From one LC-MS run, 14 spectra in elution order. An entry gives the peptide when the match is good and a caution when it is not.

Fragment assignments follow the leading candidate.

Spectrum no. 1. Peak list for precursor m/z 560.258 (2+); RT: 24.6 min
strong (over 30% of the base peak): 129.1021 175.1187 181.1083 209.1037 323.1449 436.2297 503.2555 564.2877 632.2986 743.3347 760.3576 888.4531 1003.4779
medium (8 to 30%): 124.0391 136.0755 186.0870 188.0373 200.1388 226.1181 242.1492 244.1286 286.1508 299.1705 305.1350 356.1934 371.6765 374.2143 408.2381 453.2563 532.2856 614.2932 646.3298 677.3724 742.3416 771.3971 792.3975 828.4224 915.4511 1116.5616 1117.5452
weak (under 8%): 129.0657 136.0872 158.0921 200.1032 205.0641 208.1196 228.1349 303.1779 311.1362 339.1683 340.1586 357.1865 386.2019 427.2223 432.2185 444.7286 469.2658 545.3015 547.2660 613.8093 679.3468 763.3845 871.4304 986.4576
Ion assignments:
y1 +R	175.1187
y3 +QE	432.2185
y4 +L	545.3015
y6 +PE	771.3971
y6 2+	386.2019
y7 +G	828.4224
y8 +S	915.4511
b2 +GM(+15.99)	205.0641
y1-NH3	158.0921
y2-H2O	286.1508
Candidates, best first:
1. GM(+15.99)SGPELQER | 90%
Modified residues: oxidation on M2; Formula: C44H74N14O18S; Theoretical neutral mass: 1118.5026 Da; Cleavage: one end was not made by the enzyme

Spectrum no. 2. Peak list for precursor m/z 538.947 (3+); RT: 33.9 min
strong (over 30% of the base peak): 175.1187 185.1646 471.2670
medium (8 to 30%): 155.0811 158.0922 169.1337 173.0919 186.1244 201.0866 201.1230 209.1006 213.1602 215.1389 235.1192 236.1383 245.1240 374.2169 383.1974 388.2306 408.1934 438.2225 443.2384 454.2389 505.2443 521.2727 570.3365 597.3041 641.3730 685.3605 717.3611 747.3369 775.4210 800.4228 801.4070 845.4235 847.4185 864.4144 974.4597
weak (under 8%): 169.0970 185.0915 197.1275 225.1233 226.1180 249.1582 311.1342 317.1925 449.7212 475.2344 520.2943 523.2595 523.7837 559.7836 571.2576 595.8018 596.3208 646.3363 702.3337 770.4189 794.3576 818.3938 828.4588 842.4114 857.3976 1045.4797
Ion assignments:
y1 +R	175.1187
y3 +AQ	374.2169
y4 +P	471.2670
y4 2+	236.1383
y5 +V	570.3365
y6 +A	641.3730
y7 +E	770.4189
b4	475.2344
b6 +EL	717.3611
b8 +GA	845.4235
b9 +E	974.4597
b10 2+ +A	523.2595
y1-NH3	158.0922
y4-NH3	454.2389
PA internal	169.0970
VP-CO internal	169.1337
AE-CO internal	173.0919
VP internal	197.1275
AE internal	201.0866
Candidates, best first:
1. AK(+57.02)M(+15.99)AELGAEAVPAQR | 50%
2. (+57.02)-AKM(+15.99)AELGAEAVPAQR | 20%

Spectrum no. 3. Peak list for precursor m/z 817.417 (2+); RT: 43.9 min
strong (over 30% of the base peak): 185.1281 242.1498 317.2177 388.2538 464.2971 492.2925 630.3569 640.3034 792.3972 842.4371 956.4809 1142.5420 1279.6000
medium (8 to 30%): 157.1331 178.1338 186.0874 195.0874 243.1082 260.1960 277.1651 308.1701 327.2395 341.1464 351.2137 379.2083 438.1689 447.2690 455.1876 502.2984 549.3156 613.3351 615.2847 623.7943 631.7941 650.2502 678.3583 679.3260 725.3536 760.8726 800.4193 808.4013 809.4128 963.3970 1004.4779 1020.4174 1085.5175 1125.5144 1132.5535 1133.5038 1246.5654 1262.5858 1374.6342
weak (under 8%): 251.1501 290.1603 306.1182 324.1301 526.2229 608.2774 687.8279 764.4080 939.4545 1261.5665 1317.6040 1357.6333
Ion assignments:
y2 +IK	260.1960
y3 +G	317.2177
y4 +A	388.2538
y5 +N	502.2984
y6 +Q	630.3569
y8 +PD	842.4371
y9 +N	956.4809
y10 +E	1085.5175
y11 +G	1142.5420
y12 +H	1279.6000
y12 2+	640.3034
y14 2+ +GL	725.3536
y15 2+ +A	760.8726
b2 +IA	185.1281
b3 +G	242.1498
b5 +LH	492.2925
b6 +G	549.3156
b7 +E	678.3583
b8 +N	792.3972
b10 +PD	1004.4779
b12 +QN	1246.5654
b12 2+	623.7943
b13 +A	1317.6040
b14 +G	1374.6342
b14 2+	687.8279
y6-NH3	613.3351
y9-NH3	939.4545
y11-NH3	1125.5144
y12-NH3	1262.5858
y12-NH3 2+	631.7941
b12-NH3 2+	615.2847
a2	157.1331
a5	464.2971
a8	764.4080
precursor-H2O 2+	808.4013
NA internal	186.0874
HG internal	195.0874
QN internal	243.1082
LH internal	251.1501
HGE-H2O internal	306.1182
GLH internal	308.1701
HGE internal	324.1301
ENP internal	341.1464
AGLH internal	379.2083
HGEN internal	438.1689
NPDQ internal	455.1876
PDQNA internal	526.2229
Candidates, best first:
1. IAGLHGENPDQNAGIK | 99%
Modified residues: none; Formula: C69H112N22O24; Theoretical neutral mass: 1632.8220 Da; Cleavage: one end was not made by the enzyme

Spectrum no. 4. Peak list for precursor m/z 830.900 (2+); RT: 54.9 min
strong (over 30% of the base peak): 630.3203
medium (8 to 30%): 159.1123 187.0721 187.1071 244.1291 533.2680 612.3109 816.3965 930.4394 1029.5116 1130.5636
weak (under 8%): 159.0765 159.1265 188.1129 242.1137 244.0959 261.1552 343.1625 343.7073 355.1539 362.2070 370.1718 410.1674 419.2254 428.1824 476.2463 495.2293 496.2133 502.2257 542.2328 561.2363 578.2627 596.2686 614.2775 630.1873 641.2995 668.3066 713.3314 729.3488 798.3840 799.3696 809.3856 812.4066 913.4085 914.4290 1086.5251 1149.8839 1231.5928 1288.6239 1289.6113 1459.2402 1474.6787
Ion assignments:
y3 +GGK	261.1552
y4 +T	362.2070
y5 +G	419.2254
y6 +G	476.2463
y7 +G	533.2680
y8 +P	630.3203
y9 +W	816.3965
y10 +N	930.4394
y11 +V	1029.5116
y12 +T	1130.5636
y13 +T	1231.5928
y14 +G	1288.6239
y16 +GE	1474.6787
b2 +SV	187.1071
b3 +G	244.1291
y8-H2O	612.3109
y9-H2O	798.3840
y9-NH3	799.3696
y10-NH3	913.4085
y16-NH3 2+	729.3488
b7-H2O	614.2775
a2	159.1123
GT internal	159.0765
GE internal	187.0721
VGEG internal	343.1625
PGGGT internal	370.1718
b2 isotope	188.1129
Candidates, best first:
1. SVGEGTTVNWPGGGTGGK | 99%
Modified residues: none; Formula: C70H109N21O26; Theoretical neutral mass: 1659.7853 Da; Cleavage: one end was not made by the enzyme

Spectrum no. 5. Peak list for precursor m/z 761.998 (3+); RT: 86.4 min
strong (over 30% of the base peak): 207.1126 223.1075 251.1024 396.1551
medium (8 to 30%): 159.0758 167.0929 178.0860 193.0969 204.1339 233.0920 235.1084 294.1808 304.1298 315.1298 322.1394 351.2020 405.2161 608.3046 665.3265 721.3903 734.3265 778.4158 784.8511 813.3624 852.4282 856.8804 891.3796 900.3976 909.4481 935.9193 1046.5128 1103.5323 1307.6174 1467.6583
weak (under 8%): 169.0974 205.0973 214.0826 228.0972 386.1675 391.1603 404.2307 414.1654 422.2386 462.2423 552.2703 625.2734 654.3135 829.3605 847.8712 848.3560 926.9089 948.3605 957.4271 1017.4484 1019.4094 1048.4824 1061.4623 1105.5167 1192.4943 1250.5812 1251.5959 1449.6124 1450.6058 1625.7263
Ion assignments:
y2 +FK	294.1808
y3 +Q	422.2386
y5 +GE	608.3046
y6 +L	721.3903
y7 +M	852.4282
y8 +H(+57.02)	1046.5128
y9 +G	1103.5323
y9 2+	552.2703
y10 +F	1250.5812
y11 +G	1307.6174
y11 2+	654.3135
y12 +C(+57.02)	1467.6583
y12 2+	734.3265
y13 2+ +T	784.8511
y14 +G	1625.7263
y14 2+	813.3624
y15 2+ +S	856.8804
y16 2+ +S	900.3976
y17 2+ +A	935.9193
y18 2+ +Y	1017.4484
b2 +YS	251.1024
b3 +Y	414.1654
y3-H2O	404.2307
y3-NH3	405.2161
y12-NH3	1450.6058
y15-H2O 2+	847.8712
y15-NH3 2+	848.3560
y16-H2O 2+	891.3796
y17-H2O 2+	926.9089
b2-H2O	233.0920
b3-H2O	396.1551
a2	223.1075
a3	386.1675
AS internal	159.0758
GF internal	205.0973
YA-CO internal	207.1126
YA internal	235.1084
SYA-H2O internal	304.1298
GEQ internal	315.1298
SYA internal	322.1394
Candidates, best first:
1. YSYASSGTC(+57.02)GFGH(+57.02)MLGEQFK | 50%
2. YSYASSGTC(+57.02)GFGHMLGE(+57.02)QFK | 15%
3. YSYASSGTC(+57.02)GFGHMLGEQFK(+57.02) | 5%

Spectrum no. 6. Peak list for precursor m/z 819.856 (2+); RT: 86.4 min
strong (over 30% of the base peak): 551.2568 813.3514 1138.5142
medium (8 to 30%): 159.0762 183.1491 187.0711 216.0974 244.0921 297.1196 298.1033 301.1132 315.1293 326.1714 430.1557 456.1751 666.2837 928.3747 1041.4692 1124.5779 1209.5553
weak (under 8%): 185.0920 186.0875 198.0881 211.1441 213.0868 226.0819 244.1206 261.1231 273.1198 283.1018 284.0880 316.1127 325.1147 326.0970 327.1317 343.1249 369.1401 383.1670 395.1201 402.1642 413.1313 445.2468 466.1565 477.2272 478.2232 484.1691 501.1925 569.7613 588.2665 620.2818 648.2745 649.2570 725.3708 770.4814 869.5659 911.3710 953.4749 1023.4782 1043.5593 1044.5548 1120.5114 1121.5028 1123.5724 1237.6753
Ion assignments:
y4	551.2568
y5 +N(+0.98)	666.2837
y6 +F	813.3514
y7 +D	928.3747
y8 +L	1041.4692
y9 +P	1138.5142
y9 2+	569.7613
y10 +A	1209.5553
b2 +DA	187.0711
b3 +N	301.1132
b4 +E	430.1557
b5 +A	501.1925
y5-H2O	648.2745
y5-NH3	649.2570
y7-NH3 2+	456.1751
y9-H2O	1120.5114
b3-H2O	283.1018
b3-NH3	284.0880
b4-NH3	413.1313
b5-NH3	484.1691
a2	159.0762
a3	273.1198
a4	402.1642
PL-CO internal	183.1491
AN internal	186.0875
PL internal	211.1441
NE-CO internal	216.0974
NE-H2O internal	226.0819
NE internal	244.0921
ANE-H2O internal	297.1196
ANE internal	315.1293
PLD internal	326.1714
PLDFN(+0.98) internal	588.2665
Candidates, best first:
1. DANEAPLDFN(+0.98)NFRD | 98%
Modified residues: deamidation on N10; Formula: C70H99N19O27; Theoretical neutral mass: 1637.6958 Da

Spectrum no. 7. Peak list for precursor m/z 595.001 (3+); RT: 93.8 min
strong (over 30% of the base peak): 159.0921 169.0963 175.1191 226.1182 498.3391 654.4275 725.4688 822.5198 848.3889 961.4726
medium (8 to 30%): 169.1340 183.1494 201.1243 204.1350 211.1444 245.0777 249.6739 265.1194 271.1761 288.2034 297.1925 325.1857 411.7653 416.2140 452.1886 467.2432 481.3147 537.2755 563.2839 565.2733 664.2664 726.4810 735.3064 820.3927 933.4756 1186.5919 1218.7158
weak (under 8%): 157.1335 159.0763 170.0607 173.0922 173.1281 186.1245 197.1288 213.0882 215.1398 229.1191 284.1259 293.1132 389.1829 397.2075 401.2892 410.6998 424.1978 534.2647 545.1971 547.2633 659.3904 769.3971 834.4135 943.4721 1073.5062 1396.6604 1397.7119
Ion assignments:
y1 +R	175.1191
y2 +I	288.2034
y3 +I	401.2892
y4 +P	498.3391
y4 2+	249.6739
y6 +GV	654.4275
y7 +A	725.4688
y8 +P	822.5198
y8 2+	411.7653
y12	1218.7158
b2 +LN(+0.98)	229.1191
b5 +AQH	565.2733
b7 2+ +PD	389.1829
b8 +A	848.3889
b9 +L	961.4726
b12 +PAG	1186.5919
y2-NH3	271.1761
y4-NH3	481.3147
b5-H2O	547.2633
b9-H2O	943.4721
a2	201.1243
a5	537.2755
a8	820.3927
a9	933.4756
PA internal	169.0963
VP-CO internal	169.1340
LP-CO internal	183.1494
VP internal	197.1288
LP internal	211.1444
PD internal	213.0882
PAG internal	226.1182
PDA internal	284.1259
PAGV internal	325.1857
PDAL internal	397.2075
N(+0.98)AQH internal	452.1886
Candidates, best first:
1. LN(+0.98)AQHPDALPAGVPIIR | 98%
Modified residues: deamidation on N2; Formula: C80H131N23O23; Theoretical neutral mass: 1781.9788 Da

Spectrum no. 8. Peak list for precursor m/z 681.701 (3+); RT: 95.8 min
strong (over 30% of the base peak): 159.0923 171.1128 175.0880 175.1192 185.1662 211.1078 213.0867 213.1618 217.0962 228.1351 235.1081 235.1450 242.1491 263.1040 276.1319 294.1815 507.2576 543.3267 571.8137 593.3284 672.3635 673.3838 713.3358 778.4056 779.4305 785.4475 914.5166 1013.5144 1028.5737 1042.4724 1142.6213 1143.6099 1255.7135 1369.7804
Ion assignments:
y1 +R	175.1192
y5	543.3267
y6 +E	672.3635
y7 +L	785.4475
y9 +N(+0.98)K	1028.5737
y10 +N	1142.6213
y10 2+	571.8137
y11 +L	1255.7135
b2 +FD	263.1040
a2	235.1081
AAV internal	242.1491
Candidates, best first:
1. FDGNAAVLLNN(+0.98)KLEPIGTR | 75%
2. FDGNAAVLLN(+0.98)NKLEPIGTR | 15%

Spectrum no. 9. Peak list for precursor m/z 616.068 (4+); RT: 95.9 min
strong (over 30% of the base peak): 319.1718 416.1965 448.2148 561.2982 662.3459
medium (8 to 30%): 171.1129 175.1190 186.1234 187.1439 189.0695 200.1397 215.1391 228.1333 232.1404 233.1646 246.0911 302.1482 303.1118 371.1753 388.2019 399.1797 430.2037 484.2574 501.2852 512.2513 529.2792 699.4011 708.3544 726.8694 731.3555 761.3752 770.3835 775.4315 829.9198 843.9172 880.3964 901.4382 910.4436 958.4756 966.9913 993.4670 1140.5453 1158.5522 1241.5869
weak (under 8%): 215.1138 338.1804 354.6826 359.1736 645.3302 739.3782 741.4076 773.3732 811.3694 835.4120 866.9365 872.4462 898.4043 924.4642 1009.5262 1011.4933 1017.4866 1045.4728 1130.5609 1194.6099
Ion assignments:
y1 +R	175.1190
y2 +G	232.1404
y3 +S	319.1718
y4 +E	448.2148
y5 +L	561.2982
y6 +T	662.3459
y7 +L	775.4315
y9 +SF	1009.5262
y11 +GQ	1194.6099
y15 2+	866.9365
y16 2+ +S	910.4436
y17 2+ +I	966.9913
b2 +LG	171.1129
b4 +MN	416.1965
b5 +I	529.2792
b13 2+	726.8694
b14 2+ +S	770.3835
b15 2+ +F	843.9172
y2-NH3	215.1138
y4-H2O	430.2037
y16-H2O 2+	901.4382
y17-NH3 2+	958.4756
b5-NH3	512.2513
b14-H2O 2+	761.3752
a4	388.2019
a5	501.2852
LT-CO internal	187.1439
GM internal	189.0695
NI-CO internal	200.1397
LT internal	215.1391
NI internal	228.1333
MN internal	246.0911
GMN internal	303.1118
MNI internal	359.1736
Candidates, best first:
1. LGMNIISTK(+57.02)DHGQSFLTLESGR | 55%
2. LGMNIISTKDH(+57.02)GQSFLTLESGR | 15%

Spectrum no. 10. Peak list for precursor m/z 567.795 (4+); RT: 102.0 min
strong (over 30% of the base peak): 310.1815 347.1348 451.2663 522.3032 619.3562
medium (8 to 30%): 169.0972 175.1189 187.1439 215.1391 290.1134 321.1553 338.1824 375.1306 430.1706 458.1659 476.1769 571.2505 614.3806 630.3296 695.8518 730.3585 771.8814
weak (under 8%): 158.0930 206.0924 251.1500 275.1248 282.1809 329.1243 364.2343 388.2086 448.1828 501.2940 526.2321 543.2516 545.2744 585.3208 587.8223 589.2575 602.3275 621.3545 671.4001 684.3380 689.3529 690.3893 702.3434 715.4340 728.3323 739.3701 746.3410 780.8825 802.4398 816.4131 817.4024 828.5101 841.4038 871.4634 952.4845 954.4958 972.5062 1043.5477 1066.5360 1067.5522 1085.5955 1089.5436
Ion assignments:
y1 +R	175.1189
y2 +Y	338.1824
y3 +L	451.2663
y4 +A	522.3032
y5 +P	619.3562
y5 2+	310.1815
y6 +A	690.3893
y10	1066.5360
b4	375.1306
b5 +T	476.1769
b6 +I	589.2575
b7 +L	702.3434
b9 +IH	952.4845
b10 +H	1089.5436
b10 2+	545.2744
b12 2+ +IG	630.3296
b13 2+ +M	695.8518
b14 2+ +S	739.3701
y1-NH3	158.0930
y2-NH3	321.1553
y5-NH3	602.3275
b5-H2O	458.1659
b6-H2O	571.2505
b7-H2O	684.3380
b14-H2O 2+	730.3585
b15-H2O 2+	780.8825
b16-H2O 2+	816.4131
a4	347.1348
a5	448.1828
AP internal	169.0972
TI-CO internal	187.1439
TI internal	215.1391
IH internal	251.1500
HH internal	275.1248
PAL internal	282.1809
LIH internal	364.2343
IHH internal	388.2086
LIHH internal	501.2940
Candidates, best first:
1. GD(-18.01)GYTILIHHIGMSTAPALYR | 55%
2. GDGYT(-18.01)ILIHHIGMSTAPALYR | 35%

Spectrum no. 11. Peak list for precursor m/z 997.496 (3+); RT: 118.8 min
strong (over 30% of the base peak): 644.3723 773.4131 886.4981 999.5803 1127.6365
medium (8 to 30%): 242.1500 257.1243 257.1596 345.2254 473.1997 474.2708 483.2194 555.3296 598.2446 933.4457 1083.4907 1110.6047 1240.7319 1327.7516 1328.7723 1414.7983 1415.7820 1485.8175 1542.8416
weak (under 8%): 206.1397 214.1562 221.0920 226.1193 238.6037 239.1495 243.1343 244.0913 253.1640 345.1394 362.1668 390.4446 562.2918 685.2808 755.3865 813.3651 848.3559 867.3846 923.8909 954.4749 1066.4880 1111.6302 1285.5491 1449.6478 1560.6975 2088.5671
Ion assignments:
y3 +AVR	345.2254
y4 +E	474.2708
y6 +GL	644.3723
y7 +E	773.4131
y8 +L	886.4981
y9 +I	999.5803
y10 +Q	1127.6365
y11 +I	1240.7319
y12 +S	1327.7516
y13 +S	1414.7983
y14 +A	1485.8175
y15 +G	1542.8416
b3 +TDQ	345.1394
b4 +Q	473.1997
b8	954.4749
b9 +E	1083.4907
b11 +N(+0.98)S	1285.5491
y2-NH3	257.1596
y10-NH3	1110.6047
y10-H2O 2+	555.3296
b9-NH3	1066.4880
b17-NH3 2+	923.8909
IQ-CO internal	214.1562
YG internal	221.0920
PQ internal	226.1193
IQ internal	242.1500
LE internal	243.1343
DQ internal	244.0913
QQ internal	257.1243
PQQE internal	483.2194
PQQEN(+0.98) internal	598.2446
PQQEN(+0.98)S internal	685.2808
Candidates, best first:
1. TDQQKPQQEN(+0.98)SYGASSIQILEGLEAVR | 85%
Modified residues: deamidation on N10; Formula: C126H204N36O48; Theoretical neutral mass: 2989.4629 Da

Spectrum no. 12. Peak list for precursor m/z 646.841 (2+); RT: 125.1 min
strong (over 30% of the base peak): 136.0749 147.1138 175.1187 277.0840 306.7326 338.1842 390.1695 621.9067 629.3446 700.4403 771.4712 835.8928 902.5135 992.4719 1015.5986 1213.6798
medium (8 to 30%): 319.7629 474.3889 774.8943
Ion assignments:
y1 +R	175.1187
y6	700.4403
y7 +A	771.4712
y8 +M	902.5135
y9 +L	1015.5986
b2 +M(+15.99)E	277.0840
b3 +L	390.1695
Candidates, best first:
1. M(+15.99)ELMAVIEALR as its M+1 isotope | 99%
Modified residues: oxidation on M1; Formula: C55H98N14O17S2; Theoretical neutral mass: 1290.6676 Da

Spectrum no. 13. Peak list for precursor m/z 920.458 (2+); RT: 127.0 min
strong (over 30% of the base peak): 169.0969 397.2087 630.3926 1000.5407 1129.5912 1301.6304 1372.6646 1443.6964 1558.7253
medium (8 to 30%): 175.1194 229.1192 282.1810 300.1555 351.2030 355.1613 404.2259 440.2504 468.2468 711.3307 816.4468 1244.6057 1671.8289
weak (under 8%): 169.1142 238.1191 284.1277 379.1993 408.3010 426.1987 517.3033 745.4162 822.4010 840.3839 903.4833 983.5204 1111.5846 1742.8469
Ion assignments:
y1 +R	175.1194
y3 +TQ	404.2259
y4 +L	517.3033
y5 +L	630.3926
y6 +D	745.4162
y7 +A	816.4468
y8 +S	903.4833
y9 +P	1000.5407
y10 +E	1129.5912
y11 +D	1244.6057
y12 +G	1301.6304
y13 +A	1372.6646
y14 +A	1443.6964
y15 +D	1558.7253
y16 +I	1671.8289
y17 +A	1742.8469
b2 +PA	169.0969
b3 +I	282.1810
b4 +D	397.2087
b5 +A	468.2468
b8 +AGD	711.3307
b9 +E	840.3839
y9-NH3	983.5204
y10-H2O	1111.5846
b4-H2O	379.1993
a5	440.2504
ID internal	229.1192
AID internal	300.1555
Candidates, best first:
1. PAIDAAGDEPSADLLTQR | 99%
Modified residues: none; Formula: C77H126N22O30; Theoretical neutral mass: 1838.9010 Da; Cleavage: one end was not made by the enzyme

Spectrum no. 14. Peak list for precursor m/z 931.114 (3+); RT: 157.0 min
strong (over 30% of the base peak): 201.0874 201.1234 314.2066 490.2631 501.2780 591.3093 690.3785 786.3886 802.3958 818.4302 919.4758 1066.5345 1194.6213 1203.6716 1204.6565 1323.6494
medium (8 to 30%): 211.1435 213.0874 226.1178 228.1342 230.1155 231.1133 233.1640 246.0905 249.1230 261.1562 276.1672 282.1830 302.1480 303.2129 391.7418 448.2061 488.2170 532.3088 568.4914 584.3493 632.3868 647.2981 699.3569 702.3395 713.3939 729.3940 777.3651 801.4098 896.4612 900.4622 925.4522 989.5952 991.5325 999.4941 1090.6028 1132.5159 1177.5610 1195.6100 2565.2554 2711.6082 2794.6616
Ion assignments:
y4	490.2631
y5 +T	591.3093
y6 +V	690.3785
y7 +Q	818.4302
y8 +T	919.4758
y9 +F	1066.5345
y10 +Q	1194.6213
y11 +E	1323.6494
y7-NH3	801.4098
b10-NH3	1132.5159
precursor-NH3 3+	925.4522
Candidates, best first:
1. YTDLNWN(+0.98)GLAFTAEQFTQVTSIDR | 40%
2. YTDLN(+0.98)WNGLAFTAEQFTQVTSIDR | 25%
3. YTDLNWNGLAFTAEQFTQVTSIDR as its M+1 isotope | 25%

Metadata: The sample is from Cupriavidus metallidurans CH34. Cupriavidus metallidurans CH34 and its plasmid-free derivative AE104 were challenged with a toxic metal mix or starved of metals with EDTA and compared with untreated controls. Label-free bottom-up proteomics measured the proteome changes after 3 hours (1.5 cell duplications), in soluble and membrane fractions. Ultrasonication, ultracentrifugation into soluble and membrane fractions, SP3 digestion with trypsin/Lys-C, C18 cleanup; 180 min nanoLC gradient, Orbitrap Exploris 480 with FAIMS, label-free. Sample details: medium: Tris-buffered mineral salt medium with sodium gluconate. The digesting enzyme was trypsin. Tandem mass spectra were obtained on Orbitrap Exploris 480 by means of HCD fragmentation.